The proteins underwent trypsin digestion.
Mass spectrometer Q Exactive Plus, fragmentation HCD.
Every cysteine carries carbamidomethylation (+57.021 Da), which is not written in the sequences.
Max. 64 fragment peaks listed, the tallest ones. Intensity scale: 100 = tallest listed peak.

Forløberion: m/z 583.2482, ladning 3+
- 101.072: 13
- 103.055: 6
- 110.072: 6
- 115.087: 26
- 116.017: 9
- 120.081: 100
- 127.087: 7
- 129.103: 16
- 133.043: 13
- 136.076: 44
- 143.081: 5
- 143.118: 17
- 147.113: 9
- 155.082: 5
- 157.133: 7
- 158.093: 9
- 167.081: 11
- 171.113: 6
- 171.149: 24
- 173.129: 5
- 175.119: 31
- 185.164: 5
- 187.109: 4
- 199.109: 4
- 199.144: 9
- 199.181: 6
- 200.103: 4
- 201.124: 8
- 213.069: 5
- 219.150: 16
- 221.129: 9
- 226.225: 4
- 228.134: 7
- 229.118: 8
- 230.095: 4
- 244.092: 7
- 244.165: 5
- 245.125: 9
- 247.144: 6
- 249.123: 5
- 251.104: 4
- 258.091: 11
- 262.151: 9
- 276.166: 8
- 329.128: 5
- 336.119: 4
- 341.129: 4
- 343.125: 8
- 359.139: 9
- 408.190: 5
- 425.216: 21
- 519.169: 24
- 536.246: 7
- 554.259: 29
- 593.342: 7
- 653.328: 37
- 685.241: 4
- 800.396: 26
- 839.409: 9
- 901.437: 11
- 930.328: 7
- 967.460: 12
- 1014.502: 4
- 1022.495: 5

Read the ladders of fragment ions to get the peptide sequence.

The precursor has m/z 583.2482 and charge 3+, which gives a neutral mass of 1746.723 Da.

For the y series, read from the C-terminus and start from water plus a proton (19.018):
y1 175.119: +156.101 = R
y2 262.151: +87.032 = S
y3 425.216: +163.065 = Y
y4 554.259: +129.043 = E
y5 653.328: +99.069 = V
y6 800.396: +147.068 = F
y7 901.437: +101.041 = T
Subtracting the last y ion from MH+: 846.29 = an unread stretch

b series read N-terminus first; origin at a proton (1.007):
b2 258.091: +257.084 = a gap consistent with C(+57.02) + P, or E + Q
b3 359.139: +101.048 = T
b4 519.169: +160.030 = C(+57.02)

The complement of y 901.437 lies 328.13 from b 519.169: an unread stretch

Partial sequence: <gap 257.084>TC<gap 328.13>TFVEYSR.

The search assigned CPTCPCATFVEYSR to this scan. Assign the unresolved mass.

257.084: C[Carbamidomethyl]P, 257.083 by calculation
328.13: PC[Carbamidomethyl]A, 328.121 by calculation
Calculated mass 1746.716 Da; observed 1746.723 Da.

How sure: 99%
Fragment assignments:
y1 175.119
y2 262.151
y3 425.216
y4 554.259
y5 653.328
y6 800.396
y7 901.437
b2 258.091
b3 359.139
b4 519.169
y1-NH3 158.093
y2-NH3 245.125
y3-NH3 408.190
y4-H2O 536.246
b3-H2O 341.129
b8-H2O 930.328
a1 133.043
a2 230.095
PT-CO internal 171.113
PT internal 199.109
VE-CO internal 201.124
FV-CO internal 219.150
TF-CO internal 221.129
VE internal 229.118
FV internal 247.144
TF internal 249.123
YS internal 251.104
PCA internal 329.128
imm. F 120.081
imm. Y 136.076